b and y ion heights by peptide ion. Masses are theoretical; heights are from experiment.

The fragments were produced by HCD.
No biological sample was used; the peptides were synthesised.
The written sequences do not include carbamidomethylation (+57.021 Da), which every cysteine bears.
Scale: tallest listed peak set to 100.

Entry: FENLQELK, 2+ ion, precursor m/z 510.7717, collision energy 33
147.11 48 y1
260.20 43 y2
277.12 6 b2
389.24 30 y3
391.16 36 b3
517.30 57 y4
630.38 100 y5

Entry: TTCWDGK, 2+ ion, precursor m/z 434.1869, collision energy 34
147.11 83 y1
203.10 53 b2
204.13 100 y2
319.16 94 y3

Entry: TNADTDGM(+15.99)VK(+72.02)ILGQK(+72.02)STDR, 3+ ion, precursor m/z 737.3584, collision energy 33
175.12 75 y1
216.10 21 b2
478.23 22 y4
674.33 9 b12++
678.34 21 y5
806.40 16 y6
822.29 7 b8
863.42 100 y7
921.36 14 b9
976.51 67 y8
1089.59 51 y9
1289.71 12 y10
1388.77 8 y11